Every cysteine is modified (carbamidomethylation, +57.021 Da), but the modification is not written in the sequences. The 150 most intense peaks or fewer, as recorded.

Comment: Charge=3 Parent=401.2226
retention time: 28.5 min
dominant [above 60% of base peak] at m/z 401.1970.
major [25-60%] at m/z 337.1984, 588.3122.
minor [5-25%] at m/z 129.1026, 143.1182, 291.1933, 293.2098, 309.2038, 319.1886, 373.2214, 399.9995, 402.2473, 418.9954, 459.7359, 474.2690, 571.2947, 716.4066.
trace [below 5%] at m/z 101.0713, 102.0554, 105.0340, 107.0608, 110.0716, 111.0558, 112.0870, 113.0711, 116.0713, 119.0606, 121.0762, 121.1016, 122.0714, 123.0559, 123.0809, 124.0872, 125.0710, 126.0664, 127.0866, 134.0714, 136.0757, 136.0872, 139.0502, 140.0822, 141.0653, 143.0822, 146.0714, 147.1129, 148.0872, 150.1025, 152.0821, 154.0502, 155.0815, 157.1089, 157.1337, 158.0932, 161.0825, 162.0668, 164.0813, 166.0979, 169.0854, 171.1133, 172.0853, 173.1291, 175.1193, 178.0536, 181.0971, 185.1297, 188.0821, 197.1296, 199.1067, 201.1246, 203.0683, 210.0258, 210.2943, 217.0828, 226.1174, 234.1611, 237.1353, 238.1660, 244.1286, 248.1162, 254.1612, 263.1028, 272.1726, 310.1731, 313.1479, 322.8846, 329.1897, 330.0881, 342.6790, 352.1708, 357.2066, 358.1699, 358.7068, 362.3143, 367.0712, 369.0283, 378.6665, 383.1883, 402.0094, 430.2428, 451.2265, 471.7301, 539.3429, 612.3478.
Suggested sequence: GLLSDKNTPTR 98%
Bonds covered: 7 of 10; Neutral mass: 1200.646 Da
Peaks accounted for: {"112.0870": "R-NH3 immonium", "143.1182": "a2", "157.1089": "y1-H2O", "158.0932": "y1-NH3", "171.1133": "b2", "173.1291": "LS-CO internal", "175.1193": "y1", "181.0971": "TP-H2O internal", "199.1067": "TP internal", "201.1246": "LS internal", "203.0683": "SD internal", "244.1286": "DK internal", "358.1699": "DKN internal", "358.7068": "y6++", "373.2214": "y3", "451.2265": "y8-NH3++", "459.7359": "y8++", "474.2690": "y4", "588.3122": "y5", "716.4066": "y6"}

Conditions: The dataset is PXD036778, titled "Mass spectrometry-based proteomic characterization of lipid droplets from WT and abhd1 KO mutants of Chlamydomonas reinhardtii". The sample derives from Chlamydomonas reinhardtii. Sample conditions: material: isolated lipid droplets; treatment: nitrogen starvation; genotype: abhd1-2 knockout. Proteolysis was carried out with trypsin. The peptides were measured on Q Exactive HF.